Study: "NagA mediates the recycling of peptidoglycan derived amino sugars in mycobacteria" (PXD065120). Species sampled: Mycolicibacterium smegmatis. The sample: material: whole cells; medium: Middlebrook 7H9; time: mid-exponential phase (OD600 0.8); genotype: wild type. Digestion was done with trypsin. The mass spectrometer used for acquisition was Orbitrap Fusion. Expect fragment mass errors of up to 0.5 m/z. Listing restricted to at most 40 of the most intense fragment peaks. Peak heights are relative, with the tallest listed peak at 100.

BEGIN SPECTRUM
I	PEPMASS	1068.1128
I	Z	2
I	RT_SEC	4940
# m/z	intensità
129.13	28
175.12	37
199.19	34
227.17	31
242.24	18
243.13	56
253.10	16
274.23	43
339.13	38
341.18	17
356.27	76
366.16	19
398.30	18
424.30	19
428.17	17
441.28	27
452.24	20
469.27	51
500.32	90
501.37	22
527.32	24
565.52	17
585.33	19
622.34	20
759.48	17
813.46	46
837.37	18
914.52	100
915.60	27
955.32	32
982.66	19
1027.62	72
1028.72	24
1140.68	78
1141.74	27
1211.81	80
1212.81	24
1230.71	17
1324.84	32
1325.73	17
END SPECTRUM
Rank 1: LINGAINDLALITGQKPEVR (confidence 99%)
Modifications: none; Molecular formula: C94H163N27O29; Mass error: +0.0 ppm; Backbone bonds with an ion: 13 of 19; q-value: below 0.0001; Source protein: Large ribosomal subunit protein uL5 (rplE, A0QSG1); Residues: 56-75; Organism: Mycolicibacterium smegmatis; Order not shown by the fragments: I6-D8, G14-K16, P17-E18
Peak labels: 914.52: y8, 500.32: y4, 1211.81: y11, 1140.68: y10, 1027.62: y9, 469.27: b5, 813.46: y7, 274.23: y2, 175.12: y1, 199.19: a2, 955.32: y18 2+, 1324.84: y12, 227.17: b2, 915.60: y8 13C, 1141.74: y10 13C, 441.28: a5, 1212.81: y11 13C, 1028.72: y9 13C, 501.37: y4 13C, 452.24: b5-NH3, 398.30: b4, 341.18: b3, 1325.73: y12 13C